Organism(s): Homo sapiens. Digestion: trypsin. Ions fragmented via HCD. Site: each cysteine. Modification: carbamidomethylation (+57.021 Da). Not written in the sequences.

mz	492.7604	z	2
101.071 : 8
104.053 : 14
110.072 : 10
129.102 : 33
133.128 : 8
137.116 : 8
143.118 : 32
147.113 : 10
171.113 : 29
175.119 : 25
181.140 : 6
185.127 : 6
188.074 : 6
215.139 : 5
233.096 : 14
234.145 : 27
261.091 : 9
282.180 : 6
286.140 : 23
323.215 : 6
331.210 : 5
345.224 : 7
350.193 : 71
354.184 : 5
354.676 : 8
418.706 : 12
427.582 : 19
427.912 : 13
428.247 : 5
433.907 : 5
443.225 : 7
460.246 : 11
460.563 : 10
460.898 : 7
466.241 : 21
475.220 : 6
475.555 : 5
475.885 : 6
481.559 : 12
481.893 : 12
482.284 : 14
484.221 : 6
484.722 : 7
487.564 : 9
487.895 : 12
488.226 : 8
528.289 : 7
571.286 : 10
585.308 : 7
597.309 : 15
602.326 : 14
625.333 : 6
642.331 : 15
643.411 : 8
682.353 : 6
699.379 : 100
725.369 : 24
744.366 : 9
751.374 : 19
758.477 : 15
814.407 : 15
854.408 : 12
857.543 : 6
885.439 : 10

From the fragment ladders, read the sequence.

Precursor neutral mass is 983.506 Da (m/z 492.7604, charge state 2+).

y ions read from the C-terminal end; the starting point is water plus a proton (19.018):
y1 147.113: +128.095 = K
y2 234.145: +87.032 = S
y 602.326: +368.181 = an unread stretch
y 699.379: +97.053 = P
y 814.407: +115.028 = D
y 885.439: +71.032 = A
What remains between the final y ion and the whole peptide (MH+)? 99.07 = V

From the N-terminus, the b series, with one proton (1.007) as its origin:
b2 171.113: +170.106 = a gap that may be A + V, or G + L/I (this step gives no order)
b3 286.140: +115.027 = D
b 751.374: +465.234 = an unread stretch
Step from the final b ion to the whole peptide (MH+ - H2O): 215.13 = a gap that may be K + S (this step gives no order)

Reading, N- to C-terminus: VADP[368.181]SK (unresolved stretches are given as masses).

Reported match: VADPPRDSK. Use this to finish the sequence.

368.181 = PRD (calculated 368.181)
The whole peptide comes to 983.504 Da, against 983.506 measured.

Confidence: near certain, 99%
Labelled peaks: 699.38: y6, 350.19: y6^2+, 129.10: y1-18, 143.12: a2, 171.11: b2, 234.15: y2, 286.14: b3, 466.24: internal-DPPR, 751.37: b7, 814.41: y7, 602.33: y5, 147.11: y1, 885.44: y8, 443.23: y8^2+, 682.35: y6-17